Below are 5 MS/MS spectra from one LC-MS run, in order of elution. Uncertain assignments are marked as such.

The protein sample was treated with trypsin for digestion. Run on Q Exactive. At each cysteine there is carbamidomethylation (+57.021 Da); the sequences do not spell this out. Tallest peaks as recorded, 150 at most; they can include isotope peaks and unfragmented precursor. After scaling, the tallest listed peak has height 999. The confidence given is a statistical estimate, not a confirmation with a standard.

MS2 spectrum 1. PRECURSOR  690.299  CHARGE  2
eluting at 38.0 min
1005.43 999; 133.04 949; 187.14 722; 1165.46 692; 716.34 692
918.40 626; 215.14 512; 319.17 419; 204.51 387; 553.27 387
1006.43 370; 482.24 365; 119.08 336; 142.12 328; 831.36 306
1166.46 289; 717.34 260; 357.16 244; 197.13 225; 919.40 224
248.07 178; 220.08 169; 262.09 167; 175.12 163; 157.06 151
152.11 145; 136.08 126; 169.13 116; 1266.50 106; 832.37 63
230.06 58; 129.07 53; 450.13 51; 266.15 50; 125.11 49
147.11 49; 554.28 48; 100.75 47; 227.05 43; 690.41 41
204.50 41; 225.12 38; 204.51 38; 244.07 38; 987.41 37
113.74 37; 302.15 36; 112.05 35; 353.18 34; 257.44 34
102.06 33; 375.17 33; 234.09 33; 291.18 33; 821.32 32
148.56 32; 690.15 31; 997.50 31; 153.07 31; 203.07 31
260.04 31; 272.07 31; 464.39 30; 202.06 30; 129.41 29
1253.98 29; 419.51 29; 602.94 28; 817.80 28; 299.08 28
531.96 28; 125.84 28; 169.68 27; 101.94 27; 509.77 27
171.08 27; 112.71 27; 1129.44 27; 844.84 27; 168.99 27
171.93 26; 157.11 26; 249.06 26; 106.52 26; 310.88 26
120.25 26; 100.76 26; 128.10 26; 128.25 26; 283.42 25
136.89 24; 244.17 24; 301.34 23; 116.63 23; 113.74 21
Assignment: LTCSSDYAYGSR
Certainty: leaning, 75%
Annotation: 175.12 y1, 319.17 y3, 482.24 y4, 553.27 y5, 716.34 y6, 831.36 y7, 918.40 y8, 1005.43 y9, 1165.46 y10, 1266.50 y11, 215.14 b2, 375.17 b3, 157.11 y1-H2O, 302.15 y3-NH3, 987.41 y9-H2O, 197.13 b2-H2O, 357.16 b3-H2O, 187.14 a2, 203.07 int. SD, 220.08 int. CS-CO, 230.06 int. CS-H2O, 234.09 int. TC-CO, 244.07 int. TC-H2O, 248.07 int. CS, 262.09 int. TC, 450.13 int. CSSD, 133.04 C(cam) immonium, 136.08 Y immonium, 554.28 y5 isotope, 717.34 y6 isotope, 832.37 y7 isotope, 919.40 y8 isotope, 1006.43 y9 isotope, 1166.46 y10 isotope

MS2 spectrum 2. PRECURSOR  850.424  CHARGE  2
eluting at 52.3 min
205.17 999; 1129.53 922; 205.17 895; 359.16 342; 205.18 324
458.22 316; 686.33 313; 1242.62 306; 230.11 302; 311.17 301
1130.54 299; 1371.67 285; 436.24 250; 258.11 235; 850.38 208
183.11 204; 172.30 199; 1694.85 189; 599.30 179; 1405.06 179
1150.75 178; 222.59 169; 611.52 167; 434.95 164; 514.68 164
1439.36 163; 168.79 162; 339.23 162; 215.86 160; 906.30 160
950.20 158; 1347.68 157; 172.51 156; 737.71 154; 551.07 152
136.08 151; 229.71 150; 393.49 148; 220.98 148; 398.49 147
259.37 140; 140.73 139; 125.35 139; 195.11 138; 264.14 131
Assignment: VTQEISN[Deamidated]QISYSTTK
Certainty: tentative, 55%
Also possible: VTQEISNQ[Deamidated]ISYSTTK (doubtful, 30%)
Too few site-determining ions to place the modification firmly.
Annotation, taking the likeliest candidate: 436.24 y4, 599.30 y5, 686.33 y6, 1129.53 y10, 1242.62 y11, 1371.67 y12, 458.22 b4, 183.11 b2-H2O, 311.17 b3-H2O, 359.16 int. TQE, 136.08 Y immonium, 1130.54 y10 isotope

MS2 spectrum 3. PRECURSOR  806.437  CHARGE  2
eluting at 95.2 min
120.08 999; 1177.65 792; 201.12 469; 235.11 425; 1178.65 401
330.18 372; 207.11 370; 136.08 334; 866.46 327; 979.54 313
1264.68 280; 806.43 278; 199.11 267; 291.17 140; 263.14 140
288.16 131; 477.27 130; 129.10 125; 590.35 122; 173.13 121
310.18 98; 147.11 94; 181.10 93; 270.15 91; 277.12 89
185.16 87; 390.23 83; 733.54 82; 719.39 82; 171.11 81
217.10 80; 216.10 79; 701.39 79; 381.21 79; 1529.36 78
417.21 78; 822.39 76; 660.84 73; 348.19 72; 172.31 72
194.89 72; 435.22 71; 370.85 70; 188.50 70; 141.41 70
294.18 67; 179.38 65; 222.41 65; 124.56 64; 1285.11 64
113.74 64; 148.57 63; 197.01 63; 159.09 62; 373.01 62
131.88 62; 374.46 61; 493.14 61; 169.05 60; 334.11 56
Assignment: FSISPTLFELSVGSK
Certainty: leaning, 75%
Annotation: 147.11 y1, 291.17 y3, 390.23 y4, 477.27 y5, 590.35 y6, 719.39 y7, 866.46 y8, 979.54 y9, 1177.65 y11, 1264.68 y12, 235.11 b2, 348.19 b3, 435.22 b4, 129.10 y1-H2O, 701.39 y7-H2O, 217.10 b2-H2O, 330.18 b3-H2O, 417.21 b4-H2O, 207.11 a2, 806.43 prec++, 171.11 int. PT-CO, 173.13 int. SI-CO, 181.10 int. PT-H2O, 199.11 int. PT, 201.12 int. SI, 270.15 int. SIS-H2O, 277.12 int. FE, 288.16 int. SIS, 120.08 F immonium, 1178.65 y11 isotope

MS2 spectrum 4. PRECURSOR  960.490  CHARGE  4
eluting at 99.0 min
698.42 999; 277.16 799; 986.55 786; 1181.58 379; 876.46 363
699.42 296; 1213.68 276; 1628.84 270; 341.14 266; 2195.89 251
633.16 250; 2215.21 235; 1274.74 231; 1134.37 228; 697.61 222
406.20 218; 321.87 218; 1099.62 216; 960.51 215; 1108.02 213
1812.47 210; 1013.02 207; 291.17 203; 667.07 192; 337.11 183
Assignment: LYELDGLRDGPIDLGPCTPENWLNICKPIIEAR via the M+1 peak
Certainty: tentative, 60%
Annotation: 698.42 y6, 986.55 y8, 1213.68 y10, 277.16 b2, 406.20 b3, 341.14 int. PEN, 699.42 y6 isotope

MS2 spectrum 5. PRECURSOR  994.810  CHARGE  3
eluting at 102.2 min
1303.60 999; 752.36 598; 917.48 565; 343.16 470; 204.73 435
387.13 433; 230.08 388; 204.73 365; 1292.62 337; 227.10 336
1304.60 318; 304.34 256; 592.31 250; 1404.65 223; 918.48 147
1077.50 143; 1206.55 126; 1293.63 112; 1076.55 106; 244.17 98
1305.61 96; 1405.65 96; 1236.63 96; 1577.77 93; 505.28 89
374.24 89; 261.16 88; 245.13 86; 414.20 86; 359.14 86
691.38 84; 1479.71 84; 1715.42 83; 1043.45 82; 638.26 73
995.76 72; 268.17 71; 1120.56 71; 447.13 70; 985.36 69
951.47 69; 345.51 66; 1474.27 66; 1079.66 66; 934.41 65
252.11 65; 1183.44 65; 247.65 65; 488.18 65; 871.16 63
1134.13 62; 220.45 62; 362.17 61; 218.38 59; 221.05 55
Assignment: NDIANALNHLSEWVTPECPEVSMLNK via the M+1 peak
Certainty: confident, 99%
Annotation: 374.24 y3, 505.28 y4, 592.31 y5, 691.38 y6, 917.48 y8, 1077.50 y9, 1206.55 y10, 1303.60 y11, 1404.65 y12, 752.36 y13++, 230.08 b2, 343.16 b3, 414.20 b4, 1076.55 b10, 1292.62 b12, 1577.77 b14, 227.10 int. PE, 252.11 int. NH, 387.13 int. PEC, 488.18 int. TPEC, 918.48 y8 isotope, 1293.63 b12 isotope, 1304.60 y11 isotope, 1305.61 y11 2nd isotope, 1405.65 y12 isotope